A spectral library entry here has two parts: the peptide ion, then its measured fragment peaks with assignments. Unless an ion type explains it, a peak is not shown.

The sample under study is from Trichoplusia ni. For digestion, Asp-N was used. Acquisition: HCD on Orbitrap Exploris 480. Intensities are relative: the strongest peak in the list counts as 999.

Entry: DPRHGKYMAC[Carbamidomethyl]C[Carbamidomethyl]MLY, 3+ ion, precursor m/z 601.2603
133.043 510 C(cam) immonium
136.076 814 Y immonium
182.081 999 y1
295.165 160 y2
369.189 53 b3
391.221 115 PRH internal
392.106 54 AC[Carbamidomethyl]C[Carbamidomethyl] internal
448.241 86 PRHG internal
452.109 51 C[Carbamidomethyl]C[Carbamidomethyl]M internal
506.250 77 b4
528.754 67 b9^2
563.265 92 b5
576.340 66 PRHGK internal
608.770 187 b10^2
688.787 293 b11^2
754.305 128 b12^2
Confidence: 99%

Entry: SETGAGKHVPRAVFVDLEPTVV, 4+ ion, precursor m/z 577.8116
120.081 33 F immonium
171.113 204 AV internal
181.097 340 PT-H2O internal
189.087 85 a2
199.108 138 PT internal
201.124 35 TV internal
217.082 108 b2
217.155 136 y2
384.686 26 b8^2
415.257 38 y4
551.292 107 b16^3
645.851 55 b13^2
719.388 123 b14^2
750.358 37 b8-H2O
768.920 106 b15^2
817.432 60 b16-H2O^2
826.432 999 b16^2
867.437 64 b9
882.975 376 b17^2
938.489 39 b18-H2O^2
938.992 73 b18-NH3^2
947.495 648 b18^2
1037.533 28 b20-H2O^2
1038.041 39 b20-NH3^2
Confidence: 99%